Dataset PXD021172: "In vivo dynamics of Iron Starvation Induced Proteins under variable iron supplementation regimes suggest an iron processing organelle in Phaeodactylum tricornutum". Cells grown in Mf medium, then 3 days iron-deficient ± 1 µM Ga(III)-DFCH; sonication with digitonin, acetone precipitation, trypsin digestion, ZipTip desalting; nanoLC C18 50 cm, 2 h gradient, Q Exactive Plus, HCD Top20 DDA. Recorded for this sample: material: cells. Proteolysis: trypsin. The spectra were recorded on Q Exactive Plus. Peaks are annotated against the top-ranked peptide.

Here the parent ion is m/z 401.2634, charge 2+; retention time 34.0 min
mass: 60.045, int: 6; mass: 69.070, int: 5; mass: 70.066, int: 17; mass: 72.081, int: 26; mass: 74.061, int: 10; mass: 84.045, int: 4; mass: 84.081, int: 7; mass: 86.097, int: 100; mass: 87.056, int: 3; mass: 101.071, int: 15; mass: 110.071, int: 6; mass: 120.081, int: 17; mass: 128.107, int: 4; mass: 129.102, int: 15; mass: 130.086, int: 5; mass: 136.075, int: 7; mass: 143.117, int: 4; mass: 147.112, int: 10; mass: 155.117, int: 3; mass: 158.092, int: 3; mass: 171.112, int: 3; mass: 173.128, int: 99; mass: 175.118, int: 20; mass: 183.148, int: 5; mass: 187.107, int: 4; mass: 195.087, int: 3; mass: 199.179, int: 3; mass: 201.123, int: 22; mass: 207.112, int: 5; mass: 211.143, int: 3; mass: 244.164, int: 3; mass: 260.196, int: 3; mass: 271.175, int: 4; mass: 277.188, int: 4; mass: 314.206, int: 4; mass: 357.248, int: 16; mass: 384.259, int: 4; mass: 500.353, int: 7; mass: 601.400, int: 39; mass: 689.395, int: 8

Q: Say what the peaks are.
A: 175.118 (y1 +R) | 500.353 (y4 +VLL) | 601.400 (y5 +T) | 201.123 (b2 +TV) | 158.092 (y1-NH3) | 271.175 (y2-NH3) | 384.259 (y3-NH3) | 74.061 (a1) | 173.128 (a2) | 314.206 (int(TVL)) | 72.081 (imm(V)) | 86.097 (imm(L/I))

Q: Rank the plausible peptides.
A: TVTVLLR (good)

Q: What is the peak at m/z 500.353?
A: The identity of the m/z 500.353 peak is y4: the last 4 residues (VLLR), charge 1+.